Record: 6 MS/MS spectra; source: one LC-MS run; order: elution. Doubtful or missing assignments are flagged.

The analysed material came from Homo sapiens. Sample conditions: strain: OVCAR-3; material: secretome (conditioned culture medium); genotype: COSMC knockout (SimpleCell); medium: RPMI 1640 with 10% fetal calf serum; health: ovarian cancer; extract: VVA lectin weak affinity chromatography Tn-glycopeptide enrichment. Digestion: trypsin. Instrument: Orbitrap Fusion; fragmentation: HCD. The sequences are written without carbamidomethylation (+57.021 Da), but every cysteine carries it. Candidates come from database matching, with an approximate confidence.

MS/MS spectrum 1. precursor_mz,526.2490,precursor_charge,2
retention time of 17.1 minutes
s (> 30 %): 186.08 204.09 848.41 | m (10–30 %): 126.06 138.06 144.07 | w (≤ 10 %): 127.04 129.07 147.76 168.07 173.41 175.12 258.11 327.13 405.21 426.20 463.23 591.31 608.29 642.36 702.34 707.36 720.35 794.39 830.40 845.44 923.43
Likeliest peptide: GAESVTER, carrying O-linked sugar of composition HexNAc1 (+203.079 Da) at an undetermined site (strong)
Peak identities:
- Y0+, 848.41
- ox HexNAc, 204.09
- ox HexNAc-H2O, 186.08
- ox HexNAc fragment, 144.07
- ox HexNAc fragment, 138.06
- ox HexNAc-2H2O, 168.07
- y6+, 720.35
- y5+, 591.31
- y1+, 175.12
- b2+, 129.07
- y3+, 405.21
- y6-H2O+, 702.34
- b3+, 258.11
- b4-H2O+, 327.13
- b5-H2O+, 426.20

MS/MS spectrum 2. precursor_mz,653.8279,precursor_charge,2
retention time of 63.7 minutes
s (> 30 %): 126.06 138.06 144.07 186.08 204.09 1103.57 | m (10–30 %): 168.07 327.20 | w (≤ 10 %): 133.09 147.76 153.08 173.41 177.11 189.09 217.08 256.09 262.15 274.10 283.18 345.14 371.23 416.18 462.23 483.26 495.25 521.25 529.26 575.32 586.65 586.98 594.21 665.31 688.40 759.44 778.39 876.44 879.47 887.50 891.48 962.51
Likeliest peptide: DTGAALLAESR with O-linked sugar of composition HexNAc1 (+203.079 Da) (unlocalised) (strong)
Peak identities:
- Y0+, 1103.57
- ox HexNAc, 204.09
- ox HexNAc-H2O, 186.08
- ox HexNAc fragment, 144.07
- ox HexNAc fragment, 138.06
- ox HexNAc-2H2O, 168.07
- y5+, 575.32
- b5+, 416.18
- b3-H2O+, 256.09
- y9+, 887.50
- y4+, 462.23
- y6+, 688.40
- y7+, 759.44
- b4+, 345.14
- b6+, 529.26
- b3+, 274.10
- y2+, 262.15
- a2+, 189.09
- b2+, 217.08

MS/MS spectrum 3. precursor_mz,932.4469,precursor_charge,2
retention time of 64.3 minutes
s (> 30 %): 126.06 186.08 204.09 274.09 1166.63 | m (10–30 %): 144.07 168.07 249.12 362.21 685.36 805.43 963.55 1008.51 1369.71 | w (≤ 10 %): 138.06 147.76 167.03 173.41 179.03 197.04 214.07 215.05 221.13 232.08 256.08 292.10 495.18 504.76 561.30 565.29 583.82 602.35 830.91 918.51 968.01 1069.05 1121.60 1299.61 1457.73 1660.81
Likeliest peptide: no confident match

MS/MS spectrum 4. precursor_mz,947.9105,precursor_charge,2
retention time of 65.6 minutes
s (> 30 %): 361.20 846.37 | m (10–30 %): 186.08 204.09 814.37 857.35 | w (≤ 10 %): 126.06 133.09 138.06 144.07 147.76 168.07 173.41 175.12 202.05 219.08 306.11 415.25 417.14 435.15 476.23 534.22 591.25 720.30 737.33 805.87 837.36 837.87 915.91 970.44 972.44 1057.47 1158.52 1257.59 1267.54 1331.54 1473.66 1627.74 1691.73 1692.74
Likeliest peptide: AM(+15.99)SEVTSLHEDDWR + O-linked sugar of composition HexNAc1 (+203.079 Da) (site open) (strong)
Peak identities:
- Y0++, 846.37
- y2+, 361.20
- ox HexNAc, 204.09
- ox HexNAc-H2O, 186.08
- y6+, 857.35
- ox HexNAc fragment, 138.06
- y9+, 1158.52
- ox HexNAc fragment, 144.07
- b12+, 1331.54
- Y0+ M+1, 1692.74
- y8+, 1057.47
- Y0+, 1691.73
- y5+, 720.30
- y12++, 737.33
- ox HexNAc-2H2O, 168.07
- y7+, 970.44
- b4+, 435.15
- y3+, 476.23
- b2+, 219.08
- y10+, 1257.59
- b12-CH4SO+, 1267.54
- y12+, 1473.66
- y4+, 591.25
- y1+, 175.12
- p-CH4SO++, 915.91
- b4-H2O+, 417.14
- b9+, 972.44
- b5+, 534.22
- b3+, 306.11

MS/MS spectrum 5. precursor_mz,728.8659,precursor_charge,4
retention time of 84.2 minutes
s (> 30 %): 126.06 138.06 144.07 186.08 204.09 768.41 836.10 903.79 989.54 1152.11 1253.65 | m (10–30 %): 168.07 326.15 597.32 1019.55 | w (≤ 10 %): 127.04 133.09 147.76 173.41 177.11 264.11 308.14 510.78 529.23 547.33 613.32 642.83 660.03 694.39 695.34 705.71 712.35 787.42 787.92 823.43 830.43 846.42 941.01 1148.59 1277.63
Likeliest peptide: STHPPPLPAKEEPVEALTFSR plus O-linked sugar of composition HexNAc3 (+609.238 Da), site not determined (strong)
Peak identities:
- ox HexNAc, 204.09
- ox HexNAc-H2O, 186.08
- Y1+++, 836.10
- Y0+++, 768.41
- Y1++, 1253.65
- ox HexNAc fragment, 144.07
- y18++, 989.54
- ox HexNAc fragment, 138.06
- Y0++, 1152.11
- ox HexNAc-2H2O, 168.07
- y9+, 1019.55
- b3+, 326.15
- y17++, 941.01
- y18+++, 660.03
- b12++, 642.83
- y19+++, 705.71
- y7+, 823.43
- b3-H2O+, 308.14
- y14++ M+1, 787.92
- y14++, 787.42
- y6+, 694.39
- y10+, 1148.59
- y11+, 1277.63

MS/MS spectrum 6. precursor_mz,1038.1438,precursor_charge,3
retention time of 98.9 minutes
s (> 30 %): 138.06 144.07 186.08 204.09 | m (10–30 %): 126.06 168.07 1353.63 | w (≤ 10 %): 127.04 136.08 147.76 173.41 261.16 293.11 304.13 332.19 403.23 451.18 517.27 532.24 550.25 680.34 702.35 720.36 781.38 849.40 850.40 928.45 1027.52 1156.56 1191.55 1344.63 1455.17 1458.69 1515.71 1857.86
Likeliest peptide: GTYEVGLEDNIGSNTEVFTYNAANK, carrying O-linked sugar of composition HexNAc2 (+406.159 Da) at an undetermined site (strong)
Peak identities:
- ox HexNAc, 204.09
- ox HexNAc-H2O, 186.08
- ox HexNAc fragment, 144.07
- ox HexNAc fragment, 138.06
- ox HexNAc-2H2O, 168.07
- y8+, 928.45
- y7+, 781.38
- y5+, 517.27
- Y1++, 1455.17
- y14+, 1515.71
- y6+, 680.34
- y4+, 403.23
- y2+, 261.16
- y3+, 332.19
- y9+, 1027.52
- b11+, 1191.55
- b7-H2O+, 702.35
- b4+, 451.18
- b5+, 550.25
- int YE, 293.11
- b7+, 720.36
- b5-H2O+, 532.24
- b3-H2O+, 304.13
- b8+ M+1, 850.40
- b8+, 849.40
- imm(Y), 136.08
- y10+, 1156.56
- y17+, 1857.86
- y13+, 1458.69